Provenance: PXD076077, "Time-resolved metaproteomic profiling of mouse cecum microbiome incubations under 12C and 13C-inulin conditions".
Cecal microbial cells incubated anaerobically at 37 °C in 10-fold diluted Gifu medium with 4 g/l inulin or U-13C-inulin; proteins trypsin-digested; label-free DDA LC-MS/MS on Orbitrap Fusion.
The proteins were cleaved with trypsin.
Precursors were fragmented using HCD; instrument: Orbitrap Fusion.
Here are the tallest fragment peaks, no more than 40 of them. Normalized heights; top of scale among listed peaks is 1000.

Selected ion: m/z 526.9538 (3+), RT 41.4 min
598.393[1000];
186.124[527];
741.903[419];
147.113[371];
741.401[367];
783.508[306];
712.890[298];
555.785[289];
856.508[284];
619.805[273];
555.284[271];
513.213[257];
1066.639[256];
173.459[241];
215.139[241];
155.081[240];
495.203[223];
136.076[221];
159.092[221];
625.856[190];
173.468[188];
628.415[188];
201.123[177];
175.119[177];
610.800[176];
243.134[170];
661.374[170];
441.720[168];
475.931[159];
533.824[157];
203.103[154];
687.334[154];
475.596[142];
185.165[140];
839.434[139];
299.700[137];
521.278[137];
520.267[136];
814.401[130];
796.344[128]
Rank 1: PGPC[Carbamidomethyl]TPWGKPALGLK [fairly confident]
PTMs: carbamidomethylation on C4; Molecular formula: C73H115N19O18S; Calculated mass: 1577.8388 Da; Precursor mass error: +0.5 ppm; Intensity explained: 56%; Precursor neutral mass: 1577.840 Da
Fragment ions: {"147.11": "y1", "155.08": "b2", "159.09": "immonium W", "186.12": "int(GK)", "299.70": "y6++", "475.60": "y13+++", "475.93": "y13+++ isotope", "495.20": "b5-H2O", "513.21": "b5", "521.28": "precursor-NH3+++", "533.82": "y10++", "598.39": "y6", "712.89": "y13++", "741.40": "y14++", "741.90": "y14++ isotope", "783.51": "y8", "796.34": "b7", "1066.64": "y10"}